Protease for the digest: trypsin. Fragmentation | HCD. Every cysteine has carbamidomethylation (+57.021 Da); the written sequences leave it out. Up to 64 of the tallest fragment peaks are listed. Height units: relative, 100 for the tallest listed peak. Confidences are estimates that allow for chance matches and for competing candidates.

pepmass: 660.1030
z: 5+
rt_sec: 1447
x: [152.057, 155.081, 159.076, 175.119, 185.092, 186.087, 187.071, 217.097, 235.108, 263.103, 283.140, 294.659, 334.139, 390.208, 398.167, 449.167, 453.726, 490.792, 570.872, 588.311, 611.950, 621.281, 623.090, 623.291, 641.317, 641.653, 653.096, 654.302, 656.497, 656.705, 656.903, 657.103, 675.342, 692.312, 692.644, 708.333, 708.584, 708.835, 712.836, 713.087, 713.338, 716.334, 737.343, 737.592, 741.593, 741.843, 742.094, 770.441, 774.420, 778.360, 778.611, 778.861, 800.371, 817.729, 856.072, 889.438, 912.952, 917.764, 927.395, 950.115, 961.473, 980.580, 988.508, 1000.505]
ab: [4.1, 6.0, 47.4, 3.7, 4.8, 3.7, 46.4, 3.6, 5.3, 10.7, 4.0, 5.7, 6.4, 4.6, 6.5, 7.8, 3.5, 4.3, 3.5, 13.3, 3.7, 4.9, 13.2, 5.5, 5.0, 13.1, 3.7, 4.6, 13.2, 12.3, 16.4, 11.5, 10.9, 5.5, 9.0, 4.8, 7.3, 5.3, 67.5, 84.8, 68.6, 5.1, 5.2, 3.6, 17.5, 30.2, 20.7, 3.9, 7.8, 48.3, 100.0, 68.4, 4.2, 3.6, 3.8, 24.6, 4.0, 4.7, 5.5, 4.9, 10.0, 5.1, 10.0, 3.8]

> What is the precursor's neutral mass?
The value is 3295.479 Da, the product of (m/z − 1.00728) and 5.

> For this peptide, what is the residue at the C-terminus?
R (arginine).

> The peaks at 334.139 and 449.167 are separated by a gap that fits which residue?
The difference is 115.028, which corresponds to aspartate (D), residue mass 115.027.

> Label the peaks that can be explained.
159.08 a2, 175.12 y1, 187.07 b2, 283.14 int(PGQ), 294.66 y5^2, 334.14 b3, 390.21 y3, 398.17 int(DPGQ), 449.17 b4, 588.31 y5, 641.32 y18^3, 656.50 precursor-18^5, 656.71 precursor-17^5, 656.90 precursor-17^5 isotope, 657.10 precursor-17^5 2nd isotope, 675.34 y6, 800.37 y15^2, 817.73 y22^3, 856.07 y23^3, 889.44 y8, 912.95 y17^2, 917.76 y25^3, 950.12 y26^3, 961.47 y18^2, 988.51 y9

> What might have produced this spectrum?
GEFDPGQDTYQHPPKDSSGQHVDVSPTSQR
Probability: 99%

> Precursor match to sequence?
Theoretical m/z 660.1026; mass error +0.6 ppm.